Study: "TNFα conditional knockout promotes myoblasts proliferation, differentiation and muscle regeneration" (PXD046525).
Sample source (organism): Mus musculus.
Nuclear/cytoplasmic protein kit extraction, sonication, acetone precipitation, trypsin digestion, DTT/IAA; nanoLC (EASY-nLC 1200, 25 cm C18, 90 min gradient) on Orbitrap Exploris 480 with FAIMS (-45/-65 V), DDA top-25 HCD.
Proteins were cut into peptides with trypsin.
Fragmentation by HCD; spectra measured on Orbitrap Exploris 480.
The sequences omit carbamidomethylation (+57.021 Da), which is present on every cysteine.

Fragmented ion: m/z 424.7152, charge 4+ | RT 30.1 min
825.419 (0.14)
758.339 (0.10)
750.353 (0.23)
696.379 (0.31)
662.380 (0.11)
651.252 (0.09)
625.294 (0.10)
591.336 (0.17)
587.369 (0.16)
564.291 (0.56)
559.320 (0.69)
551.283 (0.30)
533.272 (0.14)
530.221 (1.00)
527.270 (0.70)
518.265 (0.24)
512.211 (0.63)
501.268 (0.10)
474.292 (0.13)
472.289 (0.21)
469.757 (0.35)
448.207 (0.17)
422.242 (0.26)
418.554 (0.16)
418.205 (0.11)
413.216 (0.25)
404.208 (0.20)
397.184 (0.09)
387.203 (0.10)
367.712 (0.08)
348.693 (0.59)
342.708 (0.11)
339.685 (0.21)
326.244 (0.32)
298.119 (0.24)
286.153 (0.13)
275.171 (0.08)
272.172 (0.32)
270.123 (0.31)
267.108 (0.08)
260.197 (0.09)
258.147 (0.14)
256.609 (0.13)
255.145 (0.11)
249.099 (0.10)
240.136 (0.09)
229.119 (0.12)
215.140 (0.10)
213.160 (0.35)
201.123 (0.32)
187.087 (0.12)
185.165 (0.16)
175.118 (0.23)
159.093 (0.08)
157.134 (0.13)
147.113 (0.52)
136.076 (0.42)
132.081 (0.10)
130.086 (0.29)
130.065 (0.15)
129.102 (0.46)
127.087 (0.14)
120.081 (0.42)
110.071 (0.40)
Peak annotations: 175.12 [y1 +R] | 272.17 [y2 +P] | 472.29 [y4 +SL] | 559.32 [y5 +S] | 696.38 [y6 +H] | 348.69 [y6^2+] | 825.42 [y7 +E] | 413.22 [y7^2+] | 469.76 [y8^2+ +L] | 527.27 [y9^2+ +D] | 286.15 [b2 +ER] | 530.22 [b4 +ED] | 758.34 [b6 +LD] | 255.15 [y2-NH3] | 339.69 [y6-H2O^2+] | 404.21 [y7-H2O^2+] | 518.27 [y9-H2O^2+] | 397.18 [b3-H2O] | 512.21 [b4-H2O] | 256.61 [b4-H2O^2+] | 625.29 [b5-H2O] | 387.20 [a3] | 201.12 [internal-SL] | 229.12 [internal-DL] | 249.10 [internal-EH-H2O] | 267.11 [internal-EH] | 110.07 [immonium H]
Best match: EREDLDLEHSSLPR
Confidence in the match: near certain
PTMs: none
Mass error: +5.5 ppm
Share of listed intensity explained: 51%
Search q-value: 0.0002
Source protein: Polycystin-2 (Pkd2, O35245)
Measured neutral mass: 1694.832 Da
Order taken from the database: E1-R2, E3-D4, S11-L12